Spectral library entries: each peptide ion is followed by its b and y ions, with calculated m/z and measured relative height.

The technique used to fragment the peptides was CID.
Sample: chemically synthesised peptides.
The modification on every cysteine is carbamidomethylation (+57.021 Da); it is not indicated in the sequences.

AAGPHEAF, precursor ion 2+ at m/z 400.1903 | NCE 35
mz[143.081]=24 = b2
mz[166.086]=29 = y1
mz[200.103]=3 = b3
mz[237.123]=3 = y2
mz[252.116]=3 = y4^2
mz[317.651]=6 = b7^2
mz[329.153]=62 = y6^2
mz[364.672]=15 = y7^2
mz[366.166]=3 = y3
mz[434.215]=3 = b5
mz[503.225]=3 = y4
mz[563.257]=5 = b6
mz[600.278]=7 = y5
mz[634.294]=52 = b7
mz[657.299]=100 = y6
mz[728.336]=5 = y7

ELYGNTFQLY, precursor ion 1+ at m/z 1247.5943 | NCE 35
mz[423.224]=2 = y3
mz[570.292]=5 = y4
mz[577.262]=4 = b5
mz[671.340]=5 = y5
mz[678.309]=5 = b6
mz[785.383]=2 = y6
mz[825.378]=12 = b7
mz[842.404]=12 = y7
mz[953.436]=42 = b8
mz[1005.468]=36 = y8
mz[1066.520]=100 = b9

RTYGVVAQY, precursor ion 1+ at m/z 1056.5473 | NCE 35
mz[310.140]=3 = y2
mz[381.177]=4 = y3
mz[421.219]=6 = b3
mz[478.241]=7 = b4
mz[480.245]=2 = y4
mz[577.309]=8 = b5
mz[676.378]=46 = b6
mz[747.415]=59 = b7
mz[799.398]=4 = y7
mz[875.473]=100 = b8
mz[900.446]=3 = y8

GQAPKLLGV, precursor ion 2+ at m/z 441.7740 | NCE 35
mz[175.108]=18 = y2
mz[186.087]=52 = b2
mz[257.124]=55 = b3
mz[288.192]=8 = y3
mz[349.234]=4 = y7^2
mz[354.177]=4 = b4
mz[383.235]=4 = b8^2
mz[413.263]=5 = y8^2
mz[595.356]=11 = b6
mz[626.424]=100 = y6
mz[697.461]=76 = y7
mz[708.440]=38 = b7
mz[765.462]=8 = b8

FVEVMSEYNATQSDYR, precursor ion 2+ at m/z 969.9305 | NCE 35
mz[338.182]=33 = y2
mz[376.187]=10 = b3
mz[453.209]=11 = y3
mz[475.255]=14 = b4
mz[540.241]=61 = y4
mz[606.296]=18 = b5
mz[668.300]=40 = y5
mz[693.328]=8 = b6
mz[732.807]=2 = y12^2
mz[769.348]=85 = y6
mz[782.341]=6 = y13^2
mz[822.370]=28 = b7
mz[840.385]=48 = y7
mz[846.862]=13 = y14^2
mz[896.396]=1 = y15^2
mz[954.428]=76 = y8
mz[985.434]=17 = b8
mz[1099.476]=23 = b9
mz[1117.491]=100 = y9
mz[1170.514]=52 = b10
mz[1246.533]=32 = y10
mz[1271.561]=24 = b11
mz[1333.566]=91 = y11
mz[1399.620]=52 = b12
mz[1464.606]=48 = y12
mz[1486.652]=14 = b13
mz[1563.674]=14 = y13
mz[1601.679]=15 = b14
mz[1692.717]=5 = y14
mz[1764.742]=11 = b15

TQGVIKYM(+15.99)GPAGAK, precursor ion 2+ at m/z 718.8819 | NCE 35
mz[230.114]=23 = b2
mz[287.135]=23 = b3
mz[386.203]=31 = b4
mz[443.261]=8 = y5
mz[499.287]=23 = b5
mz[500.283]=38 = y6
mz[526.284]=8 = y10^2
mz[575.818]=15 = y11^2
mz[604.329]=100 = y12^2
mz[627.382]=15 = b6
mz[647.318]=31 = y7
mz[668.358]=8 = y13^2
mz[790.446]=15 = b7
mz[810.381]=85 = y8
mz[937.481]=8 = b8
mz[938.476]=92 = y9
mz[1051.560]=92 = y10
mz[1162.593]=8 = b11
mz[1207.650]=38 = y12
mz[1290.651]=15 = b13

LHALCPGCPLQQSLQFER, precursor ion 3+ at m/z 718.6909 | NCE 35
mz[226.119]=3 = y3^2
mz[251.150]=5 = b2
mz[298.155]=3 = b5^2
mz[304.162]=10 = y2
mz[322.187]=10 = b3
mz[346.690]=3 = y5^2
mz[375.192]=10 = b7^2
mz[435.271]=10 = b4
mz[451.230]=27 = y3
mz[454.235]=8 = y7^2
mz[455.207]=23 = b8^2
mz[503.733]=15 = b9^2
mz[518.265]=13 = y8^2
mz[560.276]=29 = b10^2
mz[574.807]=10 = y9^2
mz[579.289]=47 = y4
mz[595.302]=56 = b5
mz[623.333]=97 = y10^2
mz[624.305]=69 = b11^2
mz[688.334]=66 = b12^2
mz[692.373]=55 = y5
mz[703.348]=23 = y11^2
mz[731.859]=13 = y12^2
mz[749.376]=16 = b7
mz[779.405]=61 = y6
mz[780.385]=100 = y13^2
mz[788.392]=37 = b14^2
mz[852.421]=61 = b15^2
mz[860.401]=21 = y14^2
mz[907.463]=56 = y7
mz[909.407]=71 = b8
mz[916.943]=8 = y15^2
mz[925.956]=24 = b16^2
mz[952.461]=15 = y16^2
mz[990.477]=40 = b17^2
mz[1006.460]=5 = b9
mz[1035.522]=32 = y8
mz[1119.544]=13 = b10
mz[1148.606]=5 = y9
mz[1245.659]=24 = y10
mz[1247.602]=10 = b11

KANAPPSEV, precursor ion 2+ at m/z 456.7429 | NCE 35
mz[247.129]=8 = y2
mz[290.166]=3 = b6^2
mz[314.182]=6 = b3
mz[334.161]=4 = y3
mz[385.219]=87 = b4
mz[398.203]=43 = b8^2
mz[431.214]=7 = y4
mz[482.272]=9 = b5
mz[528.266]=100 = y5
mz[579.325]=4 = b6
mz[599.304]=8 = y6
mz[666.357]=30 = b7
mz[713.346]=2 = y7
mz[795.400]=86 = b8

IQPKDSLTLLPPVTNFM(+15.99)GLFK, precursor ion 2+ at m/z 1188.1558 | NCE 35
mz[782.441]=2 = b7
mz[872.433]=1 = y7
mz[883.488]=2 = b8
mz[973.481]=3 = y8
mz[996.572]=8 = b9
mz[1067.584]=20 = y19^2
mz[1109.656]=55 = b10
mz[1115.103]=2 = b20^2
mz[1169.602]=3 = y10
mz[1266.655]=100 = y11
mz[1379.739]=15 = y12
mz[1402.830]=1 = b13
mz[1492.823]=4 = y13
mz[1593.871]=6 = y14
mz[1793.987]=3 = y16

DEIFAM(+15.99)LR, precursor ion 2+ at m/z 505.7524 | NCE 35
mz[175.119]=2 = y1
mz[245.077]=43 = b2
mz[288.203]=6 = y2
mz[358.161]=38 = b3
mz[383.718]=23 = y6^2
mz[435.238]=10 = y3
mz[448.239]=2 = y7^2
mz[576.266]=6 = b5
mz[653.344]=100 = y5
mz[723.302]=4 = b6
mz[766.428]=36 = y6
mz[836.386]=4 = b7

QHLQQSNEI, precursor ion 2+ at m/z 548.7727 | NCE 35
mz[261.145]=4 = y2
mz[266.125]=1 = b2
mz[361.683]=1 = b6^2
mz[375.187]=4 = y3
mz[379.209]=5 = b3
mz[418.704]=6 = b7^2
mz[462.219]=11 = y4
mz[483.225]=100 = b8^2
mz[484.743]=2 = y8^2
mz[507.267]=12 = b4
mz[590.278]=9 = y5
mz[635.326]=17 = b5
mz[718.337]=3 = y6
mz[722.358]=7 = b6
mz[831.421]=2 = y7
mz[836.401]=12 = b7
mz[965.444]=9 = b8